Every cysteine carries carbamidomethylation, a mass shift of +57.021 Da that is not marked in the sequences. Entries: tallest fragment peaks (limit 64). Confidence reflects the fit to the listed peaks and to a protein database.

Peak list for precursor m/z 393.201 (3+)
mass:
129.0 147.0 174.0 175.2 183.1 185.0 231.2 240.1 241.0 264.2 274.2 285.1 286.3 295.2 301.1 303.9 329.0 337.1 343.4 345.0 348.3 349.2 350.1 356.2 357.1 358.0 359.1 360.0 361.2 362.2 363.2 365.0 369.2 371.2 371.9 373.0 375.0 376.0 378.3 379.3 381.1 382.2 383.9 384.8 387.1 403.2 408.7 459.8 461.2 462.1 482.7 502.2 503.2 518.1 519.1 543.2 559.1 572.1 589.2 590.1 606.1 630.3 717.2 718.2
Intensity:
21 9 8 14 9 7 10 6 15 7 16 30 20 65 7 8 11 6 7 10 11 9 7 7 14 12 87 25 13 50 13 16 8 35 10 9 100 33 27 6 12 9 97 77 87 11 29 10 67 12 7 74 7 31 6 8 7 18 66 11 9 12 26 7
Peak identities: 147.0 [y1]; 362.2 [y3]; 461.2 [y4]; 231.2 [y4++]; 518.1 [b4]; 717.2 [b6]; 359.1 [b6++]; 408.7 [b7++]; 129.0 [y1-H2O]; 295.2 [b5++ or y5++]; 589.2 [b5 or y5]; 363.2 [y3 13C]; 462.1 [y4 13C]; 519.1 [b4 13C]; 718.2 [b6 13C]
Peptide: M(+15.99)QELAQVSQK, very strong, 99%
Mods: oxidation on M1; Calculated monoisotopic mass: 1176.5809 Da; Intensity explained: 34%; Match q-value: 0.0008; From protein: Chaperone protein DnaK (dnaK, P0A6Z0); Protein positions: 588-597; Precursor neutral mass: 1176.581 Da

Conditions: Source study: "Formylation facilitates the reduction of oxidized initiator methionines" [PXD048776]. The biological source of the sample is Escherichia coli. Sample details: method: C18 nanoLC, Orbitrap Fusion Lumos, positive mode, DDA CID. Protease for the digest: trypsin. Fragment ions were generated by CID. The fragment scans are low resolution (about ±0.5 m/z).